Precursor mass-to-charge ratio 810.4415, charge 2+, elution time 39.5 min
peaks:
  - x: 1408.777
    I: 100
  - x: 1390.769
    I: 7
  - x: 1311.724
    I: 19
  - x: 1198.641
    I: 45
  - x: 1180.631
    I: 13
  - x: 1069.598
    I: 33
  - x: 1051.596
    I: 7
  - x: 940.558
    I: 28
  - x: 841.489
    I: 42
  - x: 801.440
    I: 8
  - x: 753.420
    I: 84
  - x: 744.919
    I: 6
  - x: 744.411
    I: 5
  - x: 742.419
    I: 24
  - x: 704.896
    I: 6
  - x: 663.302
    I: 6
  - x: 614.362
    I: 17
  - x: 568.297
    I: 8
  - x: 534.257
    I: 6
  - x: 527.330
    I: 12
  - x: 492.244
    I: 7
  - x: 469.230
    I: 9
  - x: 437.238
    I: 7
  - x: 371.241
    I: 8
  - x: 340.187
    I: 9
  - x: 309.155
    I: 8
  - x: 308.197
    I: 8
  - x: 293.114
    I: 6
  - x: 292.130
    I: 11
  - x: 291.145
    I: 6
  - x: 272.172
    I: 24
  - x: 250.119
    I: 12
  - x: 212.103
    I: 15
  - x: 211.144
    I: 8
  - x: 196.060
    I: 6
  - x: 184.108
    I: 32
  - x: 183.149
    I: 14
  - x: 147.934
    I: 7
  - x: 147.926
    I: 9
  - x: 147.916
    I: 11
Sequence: NPPIEEVVQSGVVPR
Match confidence: 0.99
Other possibilities: none in contention
Modifications: none; Monoisotopic mass: 1618.8679 Da; Precursor mass error: +0.4 ppm; Matched intensity: 92%; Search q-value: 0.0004; Observed mass: 1618.868 Da
Marked peaks: internal PI-CO (183.15), a2 (184.11), internal PI (211.14), b2 (212.10), y2 (272.17), b3-H2O (291.15), b3-NH3 (292.13), internal PPI (308.20), b3 (309.16), internal PIE (340.19), y3 (371.24), internal PPIE (437.24), internal PIEE (469.23), y5 (527.33), b5-NH3 (534.26), internal PIEEV (568.30), y6 (614.36), b6-NH3 (663.30), y13++ (704.90), y7 (742.42), y14-H2O++ (744.41), y14-H2O++ iso1 (744.92), y14++ (753.42), precursor-H2O++ (801.44), y8 (841.49), y9 (940.56), y10-H2O (1051.60), y10 (1069.60), y11-H2O (1180.63), y11 (1198.64), y12 (1311.72), y13-H2O (1390.77), y13 (1408.78)

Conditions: Protease: trypsin. Spectra from Orbitrap Fusion, fragmentation method HCD.